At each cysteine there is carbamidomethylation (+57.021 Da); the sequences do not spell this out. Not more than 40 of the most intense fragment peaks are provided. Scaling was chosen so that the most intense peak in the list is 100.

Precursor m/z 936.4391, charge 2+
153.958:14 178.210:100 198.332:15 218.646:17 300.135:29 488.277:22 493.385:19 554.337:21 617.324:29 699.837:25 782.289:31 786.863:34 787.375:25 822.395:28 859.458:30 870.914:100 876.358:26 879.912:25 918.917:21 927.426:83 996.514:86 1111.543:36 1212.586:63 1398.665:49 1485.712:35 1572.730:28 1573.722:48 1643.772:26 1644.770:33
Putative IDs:
#1 MPASSWTDHK[GG]EALER (99%)
Calculated monoisotopic mass: 1870.8632 Da | Mass error: +0.2 ppm | Matched intensity: 74% | Bond coverage: 11 of 14 | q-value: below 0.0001 | From protein: Cortexin-1 (CTXN1, P60606) | Order not shown by the fragments: A12-R15
Peaks accounted for:
153.958 14 ?
178.210 100 ?
198.332 15 ?
218.646 17 ?
300.135 29 b3
488.277 22 y4
493.385 19 ?
554.337 21 ?
617.324 29 y5
699.837 25 y10++
782.289 31 ?
786.863 34 y12++
787.375 25 ?
822.395 28 y13++
859.458 30 y6
870.914 100 y14++
876.358 26 b8
879.912 25 ?
918.917 21 ?
927.426 83 precursor-H2O++
996.514 86 y7
1111.543 36 y8
1212.586 63 y9
1398.665 49 y10
1485.712 35 y11
1572.730 28 y12
1573.722 48 y12 isotope
1643.772 26 y13
1644.770 33 y13 isotope

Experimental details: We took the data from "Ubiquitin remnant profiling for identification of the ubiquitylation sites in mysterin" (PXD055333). Material from Homo sapiens was analysed. Digestion was done with trypsin. Fragmentation: HCD; instrument: Orbitrap Fusion Lumos.